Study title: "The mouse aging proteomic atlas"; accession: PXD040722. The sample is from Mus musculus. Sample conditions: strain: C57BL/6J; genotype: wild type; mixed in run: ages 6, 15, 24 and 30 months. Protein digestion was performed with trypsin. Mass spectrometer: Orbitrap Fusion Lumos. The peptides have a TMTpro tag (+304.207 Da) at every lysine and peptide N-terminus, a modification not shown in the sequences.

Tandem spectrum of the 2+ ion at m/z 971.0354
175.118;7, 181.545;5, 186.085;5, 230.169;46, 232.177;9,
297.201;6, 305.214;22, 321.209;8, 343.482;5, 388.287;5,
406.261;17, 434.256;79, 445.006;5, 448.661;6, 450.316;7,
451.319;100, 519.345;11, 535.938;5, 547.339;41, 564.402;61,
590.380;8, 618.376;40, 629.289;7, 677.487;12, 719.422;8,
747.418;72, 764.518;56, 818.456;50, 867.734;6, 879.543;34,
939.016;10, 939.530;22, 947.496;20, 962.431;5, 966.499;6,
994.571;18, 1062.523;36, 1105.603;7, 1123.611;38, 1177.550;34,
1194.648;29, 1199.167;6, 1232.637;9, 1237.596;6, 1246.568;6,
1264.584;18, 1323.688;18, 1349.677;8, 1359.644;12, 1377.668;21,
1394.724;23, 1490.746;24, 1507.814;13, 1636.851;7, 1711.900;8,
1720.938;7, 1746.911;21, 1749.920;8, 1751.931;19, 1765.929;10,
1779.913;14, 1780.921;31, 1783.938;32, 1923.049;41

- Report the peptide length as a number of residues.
  It contains 12 residues.

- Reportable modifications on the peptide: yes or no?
  Yes; deamidation on Q6.

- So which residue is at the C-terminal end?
  K, lysine.

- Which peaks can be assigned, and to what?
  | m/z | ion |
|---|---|
| 451.319 | y1 +K |
| 564.402 | y2 +L |
| 677.487 | y3 +I |
| 764.518 | y4 +S |
| 879.543 | y5 +D |
| 994.571 | y6 +D |
| 1123.611 | y7 +Q(+0.98) |
| 1194.648 | y8 +A |
| 1323.688 | y9 +E |
| 1394.724 | y10 +A |
| 1507.814 | y11 +L |
| 434.256 | b1 +E |
| 547.339 | b2 +L |
| 618.376 | b3 +A |
| 747.418 | b4 +E |
| 818.456 | b5 +A |
| 947.496 | b6 +Q(+0.98) |
| 1062.523 | b7 +D |
| 1177.550 | b8 +D |
| 1264.584 | b9 +S |
| 1377.668 | b10 +I |
| 1490.746 | b11 +L |
| 1105.603 | y7-H2O |
| 1246.568 | b9-H2O |
| 1359.644 | b10-H2O |
| 406.261 | a1 |
| 519.345 | a2 |
| 590.380 | a3 |
| 719.422 | a4 |
| 1349.677 | a10 |
| 305.214 | tag ion |

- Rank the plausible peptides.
  ELAEAQ(+0.98)DDSILK (secure)

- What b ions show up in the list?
  b1, b2, b3, b4, b5, b6, b7, b8, b9, b10 and b11.

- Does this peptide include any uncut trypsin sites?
  There are none.

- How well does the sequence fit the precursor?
  m/z (calc) = 971.0372; error = -1.9 ppm.